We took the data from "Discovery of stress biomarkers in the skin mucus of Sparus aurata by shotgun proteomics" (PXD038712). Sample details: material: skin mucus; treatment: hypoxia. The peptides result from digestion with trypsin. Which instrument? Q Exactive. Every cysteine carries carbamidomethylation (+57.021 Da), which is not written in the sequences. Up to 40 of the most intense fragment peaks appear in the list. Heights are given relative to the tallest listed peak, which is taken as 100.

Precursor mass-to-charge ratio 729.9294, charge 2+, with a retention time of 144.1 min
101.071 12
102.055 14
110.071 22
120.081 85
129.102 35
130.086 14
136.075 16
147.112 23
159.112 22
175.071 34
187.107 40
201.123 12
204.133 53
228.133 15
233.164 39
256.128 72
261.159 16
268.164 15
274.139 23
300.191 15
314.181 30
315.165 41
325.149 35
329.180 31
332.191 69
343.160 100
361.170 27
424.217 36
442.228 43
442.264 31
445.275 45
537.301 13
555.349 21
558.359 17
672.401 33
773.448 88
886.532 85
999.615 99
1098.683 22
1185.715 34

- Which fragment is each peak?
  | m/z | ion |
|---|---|
| 101.071 | Imm-Q |
| 129.102 | y1-H2O |
| 130.086 | y1-NH3 |
| 147.112 | y1 |
| 175.071 | b2 |
| 187.107 | y2-NH3 |
| 204.133 | y2 |
| 228.133 | int NL |
| 256.128 | b3-H2O |
| 274.139 | b3 |
| 300.191 | int SVL |
| 314.181 | y3-H2O |
| 315.165 | y3-NH3 |
| 329.180 | int LTN |
| 332.191 | y3 |
| 343.160 | b4-H2O |
| 361.170 | b4 |
| 442.228 | b5-H2O |
| 442.264 | int LLTN |
| 445.275 | y4 |
| 558.359 | y5 |
| 672.401 | y6 |
| 773.448 | y7 |
| 886.532 | y8 |
| 999.615 | y9 |
| 1098.683 | y10 |
| 1185.715 | y11 |

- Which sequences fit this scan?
  SSVSVLLTNLIQGK
Estimated probability: 99%
Alternatives: none

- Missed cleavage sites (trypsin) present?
  No missed sites.

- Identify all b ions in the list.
  b2, b3 and b4.

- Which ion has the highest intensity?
  m/z 343.160 is assigned as b4-H2O, that is, the first 4 residues (SSVS), charge 1+ after loss of water.